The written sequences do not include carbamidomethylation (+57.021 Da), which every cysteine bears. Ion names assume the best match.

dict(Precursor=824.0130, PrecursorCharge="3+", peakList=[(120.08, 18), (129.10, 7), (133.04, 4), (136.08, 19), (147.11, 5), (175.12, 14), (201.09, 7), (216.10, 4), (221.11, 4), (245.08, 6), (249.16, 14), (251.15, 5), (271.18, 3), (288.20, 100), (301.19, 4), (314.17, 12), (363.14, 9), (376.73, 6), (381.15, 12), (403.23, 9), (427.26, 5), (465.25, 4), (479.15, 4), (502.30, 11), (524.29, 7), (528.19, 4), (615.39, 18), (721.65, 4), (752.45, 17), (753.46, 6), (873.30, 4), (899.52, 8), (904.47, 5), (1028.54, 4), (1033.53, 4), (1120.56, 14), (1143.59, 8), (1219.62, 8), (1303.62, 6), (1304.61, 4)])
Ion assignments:
mz,ion
175.12,y1 +R
288.20,y2 +L
403.23,y3 +D
502.30,y4 +V
615.39,y5 +L
752.45,y6 +H
376.73,y6 2+
899.52,y7 +F
1143.59,y9 +DE
1303.62,y10 +C
381.15,b3 +NEH
528.19,b4 +M(ox)
873.30,b7 +TED
271.18,y2-NH3
363.14,b3-H2O
216.10,a2
245.08,int ED
251.15,int HL
465.25,int HLVD
120.08,F immonium
133.04,C(cam) immonium
Best hit: NEHM(ox)TEDM(ox)FCDEFHLVDLR - 0.99
Modifications: oxidation on M4 and oxidation on M8
Calculated mass: 2469.0035 Da
Explained intensity: 66%
Source protein: GDP-mannose 3,5-epimerase (At5g28840, Q93VR3)
Residues: 62-80
Taxon: Arabidopsis thaliana
Neutral mass: 2469.017 Da
Order not shown by the fragments: N1-H3, T5-D7, M8-F9, D11-E12

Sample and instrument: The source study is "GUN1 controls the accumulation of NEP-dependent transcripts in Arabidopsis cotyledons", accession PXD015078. Sample from Arabidopsis thaliana. Experimental condition: strain: Col-0; genotype: wild type; material: seedlings (cotyledons); treatment: none (no lincomycin); time: 6 days after sowing; extract: soluble protein fraction. Proteins were subjected to digestion with trypsin. MS used: Q Exactive.